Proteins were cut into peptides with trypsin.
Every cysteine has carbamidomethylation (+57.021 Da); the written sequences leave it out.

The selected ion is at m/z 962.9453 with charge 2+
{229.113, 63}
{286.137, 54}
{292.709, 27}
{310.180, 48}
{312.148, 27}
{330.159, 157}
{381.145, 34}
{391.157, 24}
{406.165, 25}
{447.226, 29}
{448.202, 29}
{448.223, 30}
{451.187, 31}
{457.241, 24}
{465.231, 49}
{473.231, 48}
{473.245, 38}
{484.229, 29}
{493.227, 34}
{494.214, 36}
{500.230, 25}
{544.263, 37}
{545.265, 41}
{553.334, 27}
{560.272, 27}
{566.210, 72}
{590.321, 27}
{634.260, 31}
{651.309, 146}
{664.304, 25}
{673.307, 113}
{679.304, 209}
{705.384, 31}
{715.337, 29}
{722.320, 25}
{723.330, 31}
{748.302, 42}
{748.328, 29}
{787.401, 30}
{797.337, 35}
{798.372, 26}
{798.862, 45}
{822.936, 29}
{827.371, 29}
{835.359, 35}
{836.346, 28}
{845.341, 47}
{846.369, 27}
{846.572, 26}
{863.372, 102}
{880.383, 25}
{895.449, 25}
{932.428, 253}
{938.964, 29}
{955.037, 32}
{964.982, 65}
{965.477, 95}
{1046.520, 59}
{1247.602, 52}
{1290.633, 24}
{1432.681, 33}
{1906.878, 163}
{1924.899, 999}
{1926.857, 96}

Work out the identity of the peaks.
310.180 is y2 +YK, 473.245 is y3 +Y, 673.307 is y5 +EA, 932.428 is y8 +STA, 1432.681 is y12, 798.372 is y13^2 +Y, 493.227 is b4, 679.304 is b5 +W, 880.383 is b7 +SN, 748.328 is b6-H2O, 863.372 is b7-NH3, 465.231 is a4, 651.309 is a5, 1924.899 is p

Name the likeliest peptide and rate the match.
IDTYWSNISTAEAYYK
Conf.: 99%

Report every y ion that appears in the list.
y2, y3, y5, y8, y12 and y13.